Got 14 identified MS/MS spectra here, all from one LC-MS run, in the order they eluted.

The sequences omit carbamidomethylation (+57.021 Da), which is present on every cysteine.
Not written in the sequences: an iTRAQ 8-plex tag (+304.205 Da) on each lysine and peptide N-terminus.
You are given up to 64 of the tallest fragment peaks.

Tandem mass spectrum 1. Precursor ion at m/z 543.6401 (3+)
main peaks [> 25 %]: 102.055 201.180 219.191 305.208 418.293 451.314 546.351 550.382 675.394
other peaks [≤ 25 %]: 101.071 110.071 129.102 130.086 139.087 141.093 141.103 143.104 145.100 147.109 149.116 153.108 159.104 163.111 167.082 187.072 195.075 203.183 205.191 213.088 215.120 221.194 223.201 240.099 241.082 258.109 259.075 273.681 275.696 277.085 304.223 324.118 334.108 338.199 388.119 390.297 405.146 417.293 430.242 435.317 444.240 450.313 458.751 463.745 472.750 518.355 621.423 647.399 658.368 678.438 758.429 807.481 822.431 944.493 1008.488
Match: LQEM(+15.99)EGAVK - confident, 99%
Monoisotopic mass: 1627.9065 Da
Explained intensity: 56%
Taxon: Capra hircus
Peak assignments:
- imm Q, 101.07
- imm E, 102.06
- internal-EM(+15.99)-H2O, 259.08
- y2++, 275.70
- internal-EM(+15.99), 277.09
- whole tag, 305.21
- a1+, 390.30
- b1+, 418.29
- y1+, 451.31
- a2+, 518.36
- b2+, 546.35
- y2+, 550.38
- y3+, 621.42
- a3+, 647.40
- b3-NH3+, 658.37
- b3+, 675.39
- y4+, 678.44
- b4-CH4SO+, 758.43
- y5+, 807.48
- b4+, 822.43
- b6-CH4SO+, 944.49
- b6+, 1008.49

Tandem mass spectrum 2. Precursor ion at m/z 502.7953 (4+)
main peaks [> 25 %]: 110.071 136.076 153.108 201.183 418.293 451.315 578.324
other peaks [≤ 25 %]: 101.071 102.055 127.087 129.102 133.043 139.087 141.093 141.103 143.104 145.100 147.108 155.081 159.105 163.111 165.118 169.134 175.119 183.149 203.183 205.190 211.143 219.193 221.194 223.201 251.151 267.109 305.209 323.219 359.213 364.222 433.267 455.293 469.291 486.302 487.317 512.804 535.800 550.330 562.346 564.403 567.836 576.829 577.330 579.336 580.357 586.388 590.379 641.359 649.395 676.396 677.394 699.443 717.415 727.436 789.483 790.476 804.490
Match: TLAHPISQEYLK - confident, 98%
Monoisotopic mass: 2007.1614 Da
Explained intensity: 37%
Taxon: Capra hircus
Peak assignments:
- imm Q, 101.07
- imm E, 102.06
- imm H, 110.07
- imm Y, 136.08
- whole tag, 305.21
- b4++, 364.22
- y1+, 451.32
- b6++, 469.29
- b7++, 512.80
- y2+, 564.40
- b8-H2O++, 567.84
- b8++, 576.83
- b3+, 590.38
- b9++, 641.36
- a4+, 699.44
- b4+, 727.44

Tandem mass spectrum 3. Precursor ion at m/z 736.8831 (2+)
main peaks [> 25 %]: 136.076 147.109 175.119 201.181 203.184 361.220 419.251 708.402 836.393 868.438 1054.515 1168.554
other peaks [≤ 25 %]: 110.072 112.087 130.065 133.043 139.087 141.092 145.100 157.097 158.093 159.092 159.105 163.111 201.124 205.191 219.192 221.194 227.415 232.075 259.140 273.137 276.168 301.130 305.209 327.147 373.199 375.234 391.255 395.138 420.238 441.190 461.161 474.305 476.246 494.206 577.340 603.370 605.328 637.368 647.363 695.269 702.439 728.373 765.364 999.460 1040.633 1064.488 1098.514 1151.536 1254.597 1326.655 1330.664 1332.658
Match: NWCAYVVTR - confident, 99%
Monoisotopic mass: 1471.7549 Da
Explained intensity: 47%
Peak assignments:
- imm R-NH3, 112.09
- imm C(cam), 133.04
- imm Y, 136.08
- y1-NH3+, 158.09
- imm W, 159.09
- y1+, 175.12
- internal-VT, 201.12
- internal-CA, 232.08
- y2-NH3+, 259.14
- y2+, 276.17
- whole tag, 305.21
- y3+, 375.23
- a1+, 391.26
- internal-CAY, 395.14
- b1+, 419.25
- y4+, 474.31
- internal-CAYV, 494.21
- a2+, 577.34
- b2+, 605.33
- y5+, 637.37
- y6+, 708.40
- precursor-NH3++, 728.37
- b3+, 765.36
- b4+, 836.39
- y7+, 868.44
- b5+, 999.46
- y8+, 1054.52
- b6+, 1098.51

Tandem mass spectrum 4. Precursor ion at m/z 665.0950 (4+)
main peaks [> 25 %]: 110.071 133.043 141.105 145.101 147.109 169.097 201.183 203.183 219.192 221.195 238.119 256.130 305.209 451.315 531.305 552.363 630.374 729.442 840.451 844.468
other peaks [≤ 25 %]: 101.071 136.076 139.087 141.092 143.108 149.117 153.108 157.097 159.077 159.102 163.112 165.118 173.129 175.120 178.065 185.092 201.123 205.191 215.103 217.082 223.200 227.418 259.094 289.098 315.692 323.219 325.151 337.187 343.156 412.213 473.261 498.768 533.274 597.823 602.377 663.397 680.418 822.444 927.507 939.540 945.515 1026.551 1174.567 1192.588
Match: PEVVDTCSLASPASVCQTK - confident, 99%
Monoisotopic mass: 2656.3662 Da
Explained intensity: 51%
Peak assignments:
- imm Q, 101.07
- imm C(cam), 133.04
- internal-ASP-H2O, 238.12
- internal-ASP, 256.13
- whole tag, 305.21
- y4-NH3++, 412.21
- y1+, 451.32
- b2+, 531.31
- y2+, 552.36
- y8++, 597.82
- a3+, 602.38
- b3+, 630.37
- y3-NH3+, 663.40
- y3+, 680.42
- b4+, 729.44
- y4-H2O+, 822.44
- y4+, 840.45
- b5+, 844.47
- b6-H2O+, 927.51
- b6+, 945.52
- y6+, 1026.55
- b8-H2O+, 1174.57

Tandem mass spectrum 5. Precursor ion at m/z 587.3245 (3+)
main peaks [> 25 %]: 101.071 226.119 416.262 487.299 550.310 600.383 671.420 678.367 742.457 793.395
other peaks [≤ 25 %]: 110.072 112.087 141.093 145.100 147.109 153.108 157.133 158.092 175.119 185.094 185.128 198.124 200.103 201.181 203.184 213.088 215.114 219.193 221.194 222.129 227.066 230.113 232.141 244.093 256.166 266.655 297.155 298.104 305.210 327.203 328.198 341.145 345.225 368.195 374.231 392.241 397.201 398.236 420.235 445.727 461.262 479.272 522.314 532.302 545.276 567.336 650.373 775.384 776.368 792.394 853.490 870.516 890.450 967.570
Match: SSAQDPQAALAALGR - confident, 99%
Monoisotopic mass: 1758.9531 Da
Explained intensity: 85%
Peak assignments:
- imm Q, 101.07
- imm R-NH3, 112.09
- internal-AL-CO, 157.13
- y1-NH3+, 158.09
- y1+, 175.12
- internal-DP-CO, 185.09
- internal-AL, 185.13
- internal-PQ-CO, 198.12
- internal-AQ, 200.10
- internal-DP, 213.09
- y2-NH3+, 215.11
- internal-PQ, 226.12
- y2+, 232.14
- internal-QD, 244.09
- internal-AAL, 256.17
- internal-PQA, 297.16
- internal-AALA, 327.20
- y3-NH3+, 328.20
- internal-QDP, 341.15
- y3+, 345.23
- internal-PQAA, 368.20
- b1+, 392.24
- y4+, 416.26
- b2-H2O+, 461.26
- b2+, 479.27
- y5+, 487.30
- a3+, 522.31
- b3-H2O+, 532.30
- b3+, 550.31
- y6+, 600.38
- a4+, 650.37
- y7+, 671.42
- b4+, 678.37
- y8+, 742.46
- b5-H2O+, 775.38
- b5-NH3+, 776.37
- b5+, 793.40
- y9-NH3+, 853.49
- y9+, 870.52
- b6+, 890.45
- y10+, 967.57

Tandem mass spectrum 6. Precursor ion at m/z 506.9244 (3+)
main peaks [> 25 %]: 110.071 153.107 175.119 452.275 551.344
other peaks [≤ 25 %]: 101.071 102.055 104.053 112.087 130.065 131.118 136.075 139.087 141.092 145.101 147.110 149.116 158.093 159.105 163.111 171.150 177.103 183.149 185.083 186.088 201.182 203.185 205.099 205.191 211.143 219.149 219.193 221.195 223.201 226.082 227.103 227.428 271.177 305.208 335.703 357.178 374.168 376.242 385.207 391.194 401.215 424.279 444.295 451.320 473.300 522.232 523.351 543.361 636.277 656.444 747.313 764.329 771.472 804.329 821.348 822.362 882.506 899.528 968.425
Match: FVFGQNMSER - confident, 99%
Monoisotopic mass: 1517.7604 Da
Explained intensity: 40%
Taxon: Capra hircus
Peak assignments:
- imm Q, 101.07
- imm E, 102.06
- imm M, 104.05
- imm R-NH3, 112.09
- y1-NH3+, 158.09
- y1+, 175.12
- y3-NH3+, 374.17
- y3+, 391.19
- a1+, 424.28
- b1+, 452.28
- y4+, 522.23
- a2+, 523.35
- b2+, 551.34
- y5+, 636.28
- y6-NH3+, 747.31
- y6+, 764.33
- y7-NH3+, 804.33
- y7+, 821.35
- y8+, 968.43

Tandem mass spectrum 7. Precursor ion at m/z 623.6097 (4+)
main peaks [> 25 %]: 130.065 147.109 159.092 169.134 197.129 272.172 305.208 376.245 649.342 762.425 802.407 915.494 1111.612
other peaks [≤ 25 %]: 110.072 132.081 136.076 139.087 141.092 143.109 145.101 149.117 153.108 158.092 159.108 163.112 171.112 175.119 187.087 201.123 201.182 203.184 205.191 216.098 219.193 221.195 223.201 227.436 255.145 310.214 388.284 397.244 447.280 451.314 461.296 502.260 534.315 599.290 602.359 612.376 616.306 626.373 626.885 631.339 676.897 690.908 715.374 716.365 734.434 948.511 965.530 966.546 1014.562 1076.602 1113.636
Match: AASDIWKPVLSVNTEPR - confident, 99%
Monoisotopic mass: 2490.4056 Da
Explained intensity: 62%
Taxon: Capra hircus
Peak assignments:
- y1-NH3+, 158.09
- imm W, 159.09
- internal-PV-CO, 169.13
- y1+, 175.12
- internal-PV, 197.13
- internal-LS, 201.12
- internal-NT, 216.10
- y2-NH3+, 255.15
- y2+, 272.17
- internal-PVL, 310.21
- b1+, 376.25
- internal-PVLS, 397.24
- b2+, 447.28
- y4+, 502.26
- b3+, 534.32
- y5-NH3+, 599.29
- y5+, 616.31
- b4-H2O+, 631.34
- b4+, 649.34
- b7++, 690.91
- y6+, 715.37
- a5+, 734.43
- b5+, 762.43
- y7+, 802.41
- y8+, 915.49
- b6+, 948.51
- y9+, 1014.56
- y10+, 1111.61

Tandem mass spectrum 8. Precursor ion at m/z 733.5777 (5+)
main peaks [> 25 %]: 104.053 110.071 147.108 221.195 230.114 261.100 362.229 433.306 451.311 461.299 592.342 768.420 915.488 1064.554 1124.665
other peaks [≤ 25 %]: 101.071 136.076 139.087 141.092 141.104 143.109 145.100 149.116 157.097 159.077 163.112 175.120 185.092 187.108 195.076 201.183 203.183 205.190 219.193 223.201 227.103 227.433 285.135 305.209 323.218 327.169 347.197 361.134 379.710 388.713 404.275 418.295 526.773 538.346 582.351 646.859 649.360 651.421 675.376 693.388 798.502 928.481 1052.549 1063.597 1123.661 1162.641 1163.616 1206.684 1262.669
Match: GVMTTGSDTGVSVIQAHDVQNPLHFGEMK - fairly confident, 90%
Monoisotopic mass: 3662.8646 Da
Explained intensity: 48%
Taxon: Capra hircus
Peak assignments:
- imm Q, 101.07
- imm M, 104.05
- imm H, 110.07
- internal-GV, 157.10
- internal-TG, 159.08
- internal-VS, 187.11
- internal-HF, 285.14
- whole tag, 305.21
- y3-H2O++, 347.20
- internal-TGSD, 361.13
- b1+, 362.23
- a2+, 433.31
- y1+, 451.31
- b2+, 461.30
- y6++, 526.77
- y2+, 582.35
- b3+, 592.34
- b4-H2O+, 675.38
- b4+, 693.39
- y4+, 768.42
- y5+, 915.49
- y13++, 928.48
- y6+, 1052.55
- y8+, 1262.67

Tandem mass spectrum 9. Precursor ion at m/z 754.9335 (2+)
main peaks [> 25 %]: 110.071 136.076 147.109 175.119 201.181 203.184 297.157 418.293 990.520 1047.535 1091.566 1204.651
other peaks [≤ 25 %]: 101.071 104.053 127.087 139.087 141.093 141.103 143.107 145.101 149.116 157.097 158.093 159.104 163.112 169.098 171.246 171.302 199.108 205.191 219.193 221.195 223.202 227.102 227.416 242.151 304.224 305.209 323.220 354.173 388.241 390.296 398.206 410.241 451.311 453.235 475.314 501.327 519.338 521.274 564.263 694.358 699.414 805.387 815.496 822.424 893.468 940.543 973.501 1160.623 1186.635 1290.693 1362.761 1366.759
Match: LTPAQLQFMR - confident, 99%
Monoisotopic mass: 1507.8488 Da
Explained intensity: 38%
Peak assignments:
- imm Q, 101.07
- imm M, 104.05
- y1-NH3+, 158.09
- y1+, 175.12
- internal-PAQ, 297.16
- a1+, 390.30
- internal-TPAQ, 398.21
- internal-PAQL, 410.24
- b1+, 418.29
- y3+, 453.24
- b2-H2O+, 501.33
- b2+, 519.34
- y4-NH3+, 564.26
- y5+, 694.36
- y6-NH3+, 805.39
- b5+, 815.50
- y6+, 822.42
- y7+, 893.47
- y8-NH3+, 973.50
- y8+, 990.52
- y9+, 1091.57

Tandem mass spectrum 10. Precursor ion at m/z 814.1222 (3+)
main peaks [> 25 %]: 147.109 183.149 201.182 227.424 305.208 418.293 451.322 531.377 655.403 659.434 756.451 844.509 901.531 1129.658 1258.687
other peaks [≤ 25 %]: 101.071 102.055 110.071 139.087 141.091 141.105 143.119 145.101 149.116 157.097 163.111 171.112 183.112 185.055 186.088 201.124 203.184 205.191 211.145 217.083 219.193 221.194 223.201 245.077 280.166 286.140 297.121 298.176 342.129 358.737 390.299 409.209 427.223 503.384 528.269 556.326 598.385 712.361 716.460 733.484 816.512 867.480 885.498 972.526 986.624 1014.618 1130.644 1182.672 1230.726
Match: IIQGQGIDEPLSETGFK - confident, 99%
Monoisotopic mass: 2439.3471 Da
Explained intensity: 72%
Peak assignments:
- imm Q, 101.07
- imm E, 102.06
- internal-GI, 171.11
- internal-LS-H2O, 183.11
- internal-PL-CO, 183.15
- internal-QG, 186.09
- internal-LS, 201.12
- internal-PL, 211.15
- internal-SE, 217.08
- internal-DE, 245.08
- internal-PLS-H2O, 280.17
- internal-GID, 286.14
- internal-PLS, 298.18
- whole tag, 305.21
- internal-DEP, 342.13
- a1+, 390.30
- b1+, 418.29
- y1+, 451.32
- a2+, 503.38
- b2+, 531.38
- y2+, 598.39
- y3+, 655.40
- b3+, 659.43
- b4+, 716.46
- y4+, 756.45
- b5+, 844.51
- y5-H2O+, 867.48
- y5+, 885.50
- b6+, 901.53
- y6+, 972.53
- a7+, 986.62
- b7+, 1014.62
- b8+, 1129.66
- y8+, 1182.67
- b9+, 1258.69

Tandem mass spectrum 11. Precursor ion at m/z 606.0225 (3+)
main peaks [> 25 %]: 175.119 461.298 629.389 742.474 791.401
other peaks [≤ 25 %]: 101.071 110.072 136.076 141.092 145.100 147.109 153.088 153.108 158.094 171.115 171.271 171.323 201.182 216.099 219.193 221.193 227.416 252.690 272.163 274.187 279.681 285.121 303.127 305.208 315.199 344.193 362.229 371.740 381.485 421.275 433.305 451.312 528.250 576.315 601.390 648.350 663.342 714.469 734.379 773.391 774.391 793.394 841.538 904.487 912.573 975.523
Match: GVPALVALGASSQSVR - confident, 99%
Monoisotopic mass: 1815.0521 Da
Explained intensity: 71%
Peak assignments:
- imm Q, 101.07
- y1-NH3+, 158.09
- internal-VA, 171.12
- y1+, 175.12
- internal-SQ, 216.10
- y2+, 274.19
- internal-SSQ-H2O, 285.12
- internal-SSQ, 303.13
- y3-NH3+, 344.19
- b1+, 362.23
- a2+, 433.31
- b2+, 461.30
- y5+, 576.32
- b4+, 629.39
- y6+, 663.34
- y7+, 734.38
- b5+, 742.47
- y8-H2O+, 773.39
- y8+, 791.40
- b6+, 841.54
- y9+, 904.49
- b7+, 912.57
- y10+, 975.52

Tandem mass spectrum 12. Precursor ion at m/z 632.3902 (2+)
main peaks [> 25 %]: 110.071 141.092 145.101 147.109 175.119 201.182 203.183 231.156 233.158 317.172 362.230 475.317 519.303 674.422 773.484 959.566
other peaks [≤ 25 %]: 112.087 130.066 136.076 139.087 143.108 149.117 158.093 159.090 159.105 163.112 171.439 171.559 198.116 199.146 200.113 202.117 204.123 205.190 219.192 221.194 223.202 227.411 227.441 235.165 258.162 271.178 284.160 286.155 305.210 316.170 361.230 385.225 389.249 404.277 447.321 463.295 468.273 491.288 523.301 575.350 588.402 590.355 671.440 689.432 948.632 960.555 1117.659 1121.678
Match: WVVVSTLR - fairly confident, 95%
Monoisotopic mass: 1262.7654 Da
Explained intensity: 22%
Peak assignments:
- imm R-NH3, 112.09
- y1-NH3+, 158.09
- imm W, 159.09
- y1+, 175.12
- y2-NH3+, 271.18
- whole tag, 305.21
- y3+, 389.25
- a1+, 463.30
- b1+, 491.29
- y5+, 575.35
- b2+, 590.36
- y6+, 674.42
- b3+, 689.43
- y7+, 773.48

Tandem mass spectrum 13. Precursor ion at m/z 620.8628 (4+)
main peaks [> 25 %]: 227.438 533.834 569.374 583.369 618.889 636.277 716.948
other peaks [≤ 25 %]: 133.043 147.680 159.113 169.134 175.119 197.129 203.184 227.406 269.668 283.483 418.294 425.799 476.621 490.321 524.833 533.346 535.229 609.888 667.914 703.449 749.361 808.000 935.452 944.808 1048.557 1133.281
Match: LKESVAPVLSVLTECAR - confident, 99%
Monoisotopic mass: 2479.4294 Da
Explained intensity: 70%
Peak assignments:
- imm C(cam), 133.04
- internal-PV-CO, 169.13
- y1+, 175.12
- internal-PV, 197.13
- b1+, 418.29
- b2++, 425.80
- b3++, 490.32
- b4-H2O++, 524.83
- b4++, 533.83
- y4+, 535.23
- b5++, 583.37
- b6-H2O++, 609.89
- b6++, 618.89
- y5+, 636.28
- b8++, 716.95
- y6+, 749.36
- b10-H2O++, 808.00
- y8+, 935.45
- y9+, 1048.56

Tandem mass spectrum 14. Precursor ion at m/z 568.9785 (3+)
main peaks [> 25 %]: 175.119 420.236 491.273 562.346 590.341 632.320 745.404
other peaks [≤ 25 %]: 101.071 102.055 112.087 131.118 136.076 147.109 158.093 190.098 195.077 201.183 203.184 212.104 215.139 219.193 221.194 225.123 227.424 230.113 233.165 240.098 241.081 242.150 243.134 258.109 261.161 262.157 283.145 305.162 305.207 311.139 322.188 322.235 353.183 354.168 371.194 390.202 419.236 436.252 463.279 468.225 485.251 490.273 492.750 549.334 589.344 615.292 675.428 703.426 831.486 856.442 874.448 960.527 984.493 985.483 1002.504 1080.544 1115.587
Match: DAVLQELFYFR - confident, 99%
Monoisotopic mass: 1703.9190 Da
Explained intensity: 88%
Peak assignments:
- imm Q, 101.07
- imm E, 102.06
- imm R-NH3, 112.09
- imm Y, 136.08
- y1-NH3+, 158.09
- y1+, 175.12
- internal-QE-CO, 230.11
- internal-LF-CO, 233.17
- internal-QE-H2O, 240.10
- internal-LQ, 242.15
- y3++, 243.13
- internal-QE, 258.11
- internal-LF, 261.16
- internal-FY-CO, 283.15
- y2-NH3+, 305.16
- internal-FY, 311.14
- y2+, 322.19
- internal-LQE-H2O, 353.18
- internal-LQE, 371.19
- internal-ELF, 390.20
- b1+, 420.24
- a2+, 463.28
- y3-NH3+, 468.23
- y3+, 485.25
- b2+, 491.27
- y7-H2O++, 492.75
- a3+, 562.35
- b3+, 590.34
- y4-NH3+, 615.29
- y4+, 632.32
- b4+, 703.43
- y5+, 745.40
- b5+, 831.49
- y6-H2O+, 856.44
- y6+, 874.45
- b6+, 960.53
- y7-H2O+, 984.49
- y7-NH3+, 985.48
- y7+, 1002.50
- y8+, 1115.59

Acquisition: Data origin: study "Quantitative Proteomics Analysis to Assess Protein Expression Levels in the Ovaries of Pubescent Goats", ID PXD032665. Sampled organism(s): Capra hircus. Conditions of this sample: strain: Anhui white goat; material: ovary; itraq mix: prepubertal and pubertal ovaries. The proteins underwent trypsin digestion. Data were collected on Q Exactive HF.